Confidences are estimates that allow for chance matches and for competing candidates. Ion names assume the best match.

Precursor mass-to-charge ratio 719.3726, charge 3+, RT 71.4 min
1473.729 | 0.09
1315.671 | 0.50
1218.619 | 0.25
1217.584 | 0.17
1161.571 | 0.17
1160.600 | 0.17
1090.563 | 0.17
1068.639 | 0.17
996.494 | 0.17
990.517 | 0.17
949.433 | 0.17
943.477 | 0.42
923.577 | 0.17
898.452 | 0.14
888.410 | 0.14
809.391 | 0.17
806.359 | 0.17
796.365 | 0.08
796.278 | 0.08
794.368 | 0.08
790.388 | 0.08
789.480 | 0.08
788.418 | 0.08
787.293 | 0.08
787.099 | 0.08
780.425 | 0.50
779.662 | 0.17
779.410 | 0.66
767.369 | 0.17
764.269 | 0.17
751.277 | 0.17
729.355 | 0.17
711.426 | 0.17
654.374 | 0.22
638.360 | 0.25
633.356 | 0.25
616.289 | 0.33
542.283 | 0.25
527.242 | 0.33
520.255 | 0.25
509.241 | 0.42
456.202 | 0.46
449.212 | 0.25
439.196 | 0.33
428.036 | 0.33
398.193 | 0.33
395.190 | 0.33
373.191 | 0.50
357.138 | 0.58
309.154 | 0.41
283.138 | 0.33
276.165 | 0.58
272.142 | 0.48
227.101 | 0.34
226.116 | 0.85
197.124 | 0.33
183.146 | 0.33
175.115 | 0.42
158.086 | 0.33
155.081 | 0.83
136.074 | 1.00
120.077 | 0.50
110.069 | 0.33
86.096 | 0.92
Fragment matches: L/I immonium (86.096), Y immonium (136.074), y1-NH3 (158.086), y1 (175.115), internal-PGA (226.116), y2 (276.165), b4-H2O (357.138), internal-GAFY (439.196), b5-H2O (456.202), b6-H2O (527.242), b7 (616.289), b8 (729.355), y6 (779.410), y6 iso1 (780.425), b11 (996.494), y9 (1160.600), y10 (1217.584)
Best candidate: ESGTVAALLPGAFYFLNETR (confidence 90%)
Mods: none; Molecular formula: C99H150N24O30; Backbone bonds with an ion: 7 of 19; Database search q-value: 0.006; Residues whose order the peaks leave open: E1-A7, L9-P10, A12-Y14, F15-E18

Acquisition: The protease here was trypsin.